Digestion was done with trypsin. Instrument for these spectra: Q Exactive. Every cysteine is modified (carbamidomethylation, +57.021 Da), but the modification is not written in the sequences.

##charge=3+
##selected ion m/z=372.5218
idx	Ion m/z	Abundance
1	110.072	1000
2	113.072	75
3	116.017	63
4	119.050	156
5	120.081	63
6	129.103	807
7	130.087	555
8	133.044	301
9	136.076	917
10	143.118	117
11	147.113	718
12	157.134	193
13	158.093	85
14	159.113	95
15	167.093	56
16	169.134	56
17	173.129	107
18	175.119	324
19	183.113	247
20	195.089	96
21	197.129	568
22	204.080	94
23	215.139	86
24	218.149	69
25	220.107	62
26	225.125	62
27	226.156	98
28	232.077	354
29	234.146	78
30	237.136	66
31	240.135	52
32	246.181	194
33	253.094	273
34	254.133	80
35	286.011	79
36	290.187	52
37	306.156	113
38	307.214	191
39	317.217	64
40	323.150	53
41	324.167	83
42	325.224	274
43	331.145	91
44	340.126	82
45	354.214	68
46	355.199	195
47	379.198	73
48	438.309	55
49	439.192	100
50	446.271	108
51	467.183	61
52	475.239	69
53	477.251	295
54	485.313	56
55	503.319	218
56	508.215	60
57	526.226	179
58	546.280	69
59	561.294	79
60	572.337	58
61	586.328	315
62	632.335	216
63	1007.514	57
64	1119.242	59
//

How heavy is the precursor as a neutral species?
Evaluating 3 × (m/z − 1.00728) gives 1114.544 Da.

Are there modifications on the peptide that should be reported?
Modifications to report: none.

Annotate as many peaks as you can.
y_1 +K 147.113
y_2 +V 246.181
y_3 +A 317.217
y_3²⁺ 159.113
y_4 +C 477.251
b_3 +SVH 324.167
b_4 +D 439.192
b_5 +S 526.226
y_1-H2O 129.103
y_1-NH3 130.087
b_3-H2O 306.156
b_5-H2O 508.215
internal-CAV 331.145
internal-HDS 340.126
H immonium 110.072
C(cam) immonium 133.044

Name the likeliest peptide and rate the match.
* SVHDSLCAVK | very strong, 99%

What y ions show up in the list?
y1, y2, y3 and y4.

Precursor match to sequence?
The expected m/z is 372.5220, making the error -0.5 ppm.

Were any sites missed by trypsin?
Missed sites: 0.

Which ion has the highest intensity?
Ion H immonium is the peak at m/z 110.072: the immonium ion of histidine.